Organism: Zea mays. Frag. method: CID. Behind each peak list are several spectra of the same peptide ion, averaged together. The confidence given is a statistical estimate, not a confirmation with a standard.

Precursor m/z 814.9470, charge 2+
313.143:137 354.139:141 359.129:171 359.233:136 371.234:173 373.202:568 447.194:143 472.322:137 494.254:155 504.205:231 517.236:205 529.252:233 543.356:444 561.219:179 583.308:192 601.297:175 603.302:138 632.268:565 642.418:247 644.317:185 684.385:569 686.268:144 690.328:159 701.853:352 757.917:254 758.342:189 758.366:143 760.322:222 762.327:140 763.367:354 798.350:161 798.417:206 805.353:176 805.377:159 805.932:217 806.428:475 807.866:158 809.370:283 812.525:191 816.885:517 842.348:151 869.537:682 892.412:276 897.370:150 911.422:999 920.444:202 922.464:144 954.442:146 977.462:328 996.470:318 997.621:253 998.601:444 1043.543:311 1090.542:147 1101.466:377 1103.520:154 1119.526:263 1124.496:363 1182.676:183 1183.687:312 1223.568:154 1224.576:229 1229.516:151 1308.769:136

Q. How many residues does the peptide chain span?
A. 17 residues.

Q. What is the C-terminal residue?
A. R = arginine.

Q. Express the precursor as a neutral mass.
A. 1627.879 Da, where the mass equals 2 times (m/z − 1.00728).

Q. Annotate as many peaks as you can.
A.
* 869.54 = y9
* 684.39 = y15^2
* 632.27 = b7
* 806.43 = parent-NH3^2
* 543.36 = y5
* 757.92 = y16^2
* 997.62 = y10
* 642.42 = y6
* 504.21 = b6
* 760.32 = b8
* 805.93 = parent-H2O^2
* 812.53 = y8
* 1182.68 = y12
* 359.13 = b4-NH3
* 447.19 = b5
* 472.32 = y4
* 359.23 = y3

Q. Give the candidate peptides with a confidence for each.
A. NFGGAGQQGGLVALIAR [confident, 99%]

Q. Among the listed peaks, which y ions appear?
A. y3, y4, y5, y6, y8, y9, y10, y12, y15 and y16.

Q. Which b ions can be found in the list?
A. b5, b6, b7 and b8.